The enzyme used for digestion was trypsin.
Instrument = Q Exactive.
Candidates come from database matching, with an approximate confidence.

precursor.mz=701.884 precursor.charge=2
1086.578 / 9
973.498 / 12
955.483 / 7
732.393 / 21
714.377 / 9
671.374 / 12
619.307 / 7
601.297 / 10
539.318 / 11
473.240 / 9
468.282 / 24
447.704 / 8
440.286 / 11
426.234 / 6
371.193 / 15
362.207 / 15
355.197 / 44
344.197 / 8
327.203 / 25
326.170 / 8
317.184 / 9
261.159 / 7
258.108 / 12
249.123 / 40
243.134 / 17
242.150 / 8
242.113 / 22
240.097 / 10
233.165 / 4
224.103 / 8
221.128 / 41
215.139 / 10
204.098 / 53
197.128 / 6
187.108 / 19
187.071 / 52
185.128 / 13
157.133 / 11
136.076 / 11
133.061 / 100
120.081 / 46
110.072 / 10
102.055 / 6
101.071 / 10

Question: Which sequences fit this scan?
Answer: TFLEQLPSGLIAN (confidence 0.99)

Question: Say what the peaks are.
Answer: [(101.071, "imm Q"), (102.055, "imm E"), (120.081, "imm F"), (133.061, "y1"), (157.133, "int(IA-CO)"), (185.128, "int(IA)"), (187.071, "y2-NH3"), (204.098, "y2"), (215.139, "int(LE-CO)"), (221.128, "a2"), (224.103, "int(PSG-H2O)"), (233.165, "int(FL-CO)"), (240.097, "int(EQ-H2O)"), (242.113, "int(PSG)"), (242.150, "int(QL)"), (243.134, "int(LE)"), (249.123, "b2"), (258.108, "int(EQ)"), (261.159, "int(FL)"), (317.184, "y3"), (344.197, "b3-H2O"), (355.197, "int(LPSG)"), (362.207, "b3"), (371.193, "int(LEQ)"), (426.234, "int(QLPS)"), (468.282, "int(PSGLI)"), (473.240, "b4-H2O"), (539.318, "int(PSGLIA)"), (601.297, "b5-H2O"), (619.307, "b5"), (671.374, "y7"), (714.377, "b6-H2O"), (732.393, "b6"), (955.483, "b9-H2O"), (973.498, "b9"), (1086.578, "b10")]

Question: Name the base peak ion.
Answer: The identity of the m/z 133.061 peak is y1: the last residue (N), charge 1+.

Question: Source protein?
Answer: Nucleotide binding protein, PINc (SEA0005, Q935Z1), residues 87 to 99 (shared; other genes: 1).